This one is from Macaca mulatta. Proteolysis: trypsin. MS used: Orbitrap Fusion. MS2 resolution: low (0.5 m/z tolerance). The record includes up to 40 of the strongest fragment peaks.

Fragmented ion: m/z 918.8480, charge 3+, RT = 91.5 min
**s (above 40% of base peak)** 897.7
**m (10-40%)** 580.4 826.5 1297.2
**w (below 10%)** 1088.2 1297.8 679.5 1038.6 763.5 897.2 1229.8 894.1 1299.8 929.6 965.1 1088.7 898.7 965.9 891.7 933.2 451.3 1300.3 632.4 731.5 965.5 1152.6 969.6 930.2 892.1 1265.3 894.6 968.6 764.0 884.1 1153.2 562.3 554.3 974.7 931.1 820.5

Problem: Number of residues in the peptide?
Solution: Peptide length = 16 residues.

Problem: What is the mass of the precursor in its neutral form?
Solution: First m/z − 1.00728, then × 3: 2753.522 Da.

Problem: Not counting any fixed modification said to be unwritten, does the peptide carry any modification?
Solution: Yes. Present: a TMTpro tag on the N-terminus, a TMTpro tag on K4, oxidation on M7 and a TMTpro tag on K16.

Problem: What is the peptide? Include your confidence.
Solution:
- (tmtpro)-EQLK(tmtpro)GVM(ox)DNFAAFVEK(tmtpro) | 0.99

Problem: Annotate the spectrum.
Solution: 897.7: y5 | 580.4: y2 | 826.5: y4 | 1088.2: b14^2+ or y14-H2O^2+ | 679.5: y3 | 1038.6: b13^2+ | 763.5: b8^2+ | 1229.8: y8 | 894.1: b10^2+ | 929.6: b11^2+ | 965.1: b12^2+ | 898.7: y5 M+1 | 451.3: y1 | 632.4: b6^2+ | 968.6: y6 | 562.3: b2 | 554.3: b4^2+ | 820.5: b9^2+

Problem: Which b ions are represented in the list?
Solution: b2, b4, b6, b8, b9, b10, b11, b12 and b13.